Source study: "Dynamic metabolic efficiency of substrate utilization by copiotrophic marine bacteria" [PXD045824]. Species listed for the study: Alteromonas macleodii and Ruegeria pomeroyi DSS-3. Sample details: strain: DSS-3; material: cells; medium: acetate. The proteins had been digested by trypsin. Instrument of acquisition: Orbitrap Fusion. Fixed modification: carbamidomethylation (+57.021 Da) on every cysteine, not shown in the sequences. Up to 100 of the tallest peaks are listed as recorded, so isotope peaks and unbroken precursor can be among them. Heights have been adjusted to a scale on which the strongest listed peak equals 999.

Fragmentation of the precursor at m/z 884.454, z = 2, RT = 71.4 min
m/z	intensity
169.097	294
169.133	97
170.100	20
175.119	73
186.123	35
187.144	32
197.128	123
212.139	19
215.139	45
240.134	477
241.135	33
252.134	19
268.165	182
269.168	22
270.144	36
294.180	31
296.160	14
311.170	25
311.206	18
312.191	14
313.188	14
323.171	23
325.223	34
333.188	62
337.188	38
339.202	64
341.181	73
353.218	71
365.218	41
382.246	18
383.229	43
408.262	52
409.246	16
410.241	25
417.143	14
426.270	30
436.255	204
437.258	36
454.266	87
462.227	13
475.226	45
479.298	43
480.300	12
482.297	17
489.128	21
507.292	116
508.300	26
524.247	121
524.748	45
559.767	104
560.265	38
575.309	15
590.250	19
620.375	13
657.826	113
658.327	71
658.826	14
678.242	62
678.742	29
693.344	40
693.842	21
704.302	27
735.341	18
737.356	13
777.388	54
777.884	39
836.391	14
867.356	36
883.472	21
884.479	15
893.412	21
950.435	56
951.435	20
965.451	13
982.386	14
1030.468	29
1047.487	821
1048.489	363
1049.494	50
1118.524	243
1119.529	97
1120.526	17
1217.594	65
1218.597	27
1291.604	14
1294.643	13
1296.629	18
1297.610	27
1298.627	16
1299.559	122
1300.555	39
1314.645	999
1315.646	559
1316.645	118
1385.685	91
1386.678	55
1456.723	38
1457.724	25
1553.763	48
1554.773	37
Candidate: LTPAAPVAPGGTCLESAR
Conf.: 0.99
Chemical formula: C75H126N22O25S | Calculated mass: 1766.8985 Da | Intensity explained: 86% | Bonds covered: 15 of 17 | Taxon: Ruegeria pomeroyi
Annotation: 175.119 -> y1; 333.188 -> y3; 462.227 -> y4; 575.309 -> y5; 735.341 -> y6; 836.391 -> y7; 893.412 -> y8; 950.435 -> y9; 1047.487 -> y10; 524.247 -> y10 2+; 1118.524 -> y11; 559.767 -> y11 2+; 1217.594 -> y12; 1314.645 -> y13; 657.826 -> y13 2+; 1385.685 -> y14; 693.344 -> y14 2+; 1456.723 -> y15; 1553.763 -> y16; 777.388 -> y16 2+; 215.139 -> b2; 312.191 -> b3; 383.229 -> b4; 454.266 -> b5; 1030.468 -> y10-NH3; 1296.629 -> y13-H2O; 1297.610 -> y13-NH3; 197.128 -> b2-H2O; 294.180 -> b3-H2O; 365.218 -> b4-H2O; 436.255 -> b5-H2O; 187.144 -> a2; 426.270 -> a5; 169.097 -> internal PA; 240.134 -> internal PAA; 252.134 -> internal TPA-H2O; 268.165 -> internal APV; 270.144 -> internal TPA; 337.188 -> internal PAAP; 339.202 -> internal AAPV; 341.181 -> internal TPAA; 507.292 -> internal PAAPVA; 170.100 -> internal PA 13C; 241.135 -> internal PAA 13C; 269.168 -> internal APV 13C; 437.258 -> b5-H2O 13C; 508.300 -> internal PAAPVA 13C; 524.748 -> y10 2+ 13C; 560.265 -> y11 2+ 13C; 658.327 -> y13 2+ 13C; 658.826 -> y13 2+ 13C2; 693.842 -> y14 2+ 13C; 777.884 -> y16 2+ 13C; 951.435 -> y9 13C; 1048.489 -> y10 13C; 1049.494 -> y10 13C2; 1119.529 -> y11 13C; 1120.526 -> y11 13C2; 1218.597 -> y12 13C; 1315.646 -> y13 13C; 1316.645 -> y13 13C2; 1386.678 -> y14 13C; 1457.724 -> y15 13C; 1554.773 -> y16 13C